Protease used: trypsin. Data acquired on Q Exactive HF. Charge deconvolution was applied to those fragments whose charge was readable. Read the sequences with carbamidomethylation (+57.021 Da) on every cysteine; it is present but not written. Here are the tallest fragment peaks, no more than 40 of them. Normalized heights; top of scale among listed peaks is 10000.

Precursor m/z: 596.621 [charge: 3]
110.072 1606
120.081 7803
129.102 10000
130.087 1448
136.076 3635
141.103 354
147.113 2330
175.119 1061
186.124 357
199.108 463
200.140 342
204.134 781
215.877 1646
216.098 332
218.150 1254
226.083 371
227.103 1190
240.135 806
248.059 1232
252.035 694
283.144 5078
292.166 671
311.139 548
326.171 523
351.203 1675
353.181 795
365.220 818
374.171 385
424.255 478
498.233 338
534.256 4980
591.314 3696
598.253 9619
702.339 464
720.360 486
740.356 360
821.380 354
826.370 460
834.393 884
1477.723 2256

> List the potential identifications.
FYKEEEKNEPEFAK (0.99)

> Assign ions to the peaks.
120.081 → imm F
129.102 → y1-H2O
130.087 → y1-NH3
136.076 → imm Y
147.113 → y1
199.108 → int EP-CO
200.140 → y2-H2O
218.150 → y2
227.103 → int EP
283.144 → a2
292.166 → int YK
311.139 → b2
365.220 → y3
374.171 → int PEF
591.314 → y5
702.339 → y6-H2O
720.360 → y6
821.380 → b13 2+
826.370 → b6
834.393 → y7
1477.723 → y12

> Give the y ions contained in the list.
y1, y2, y3, y5, y6, y7 and y12.

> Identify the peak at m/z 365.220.
You are looking at y3 at m/z 365.220, which corresponds to the last 3 residues (FAK), charge 1+.

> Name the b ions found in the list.
b2, b6 and b13.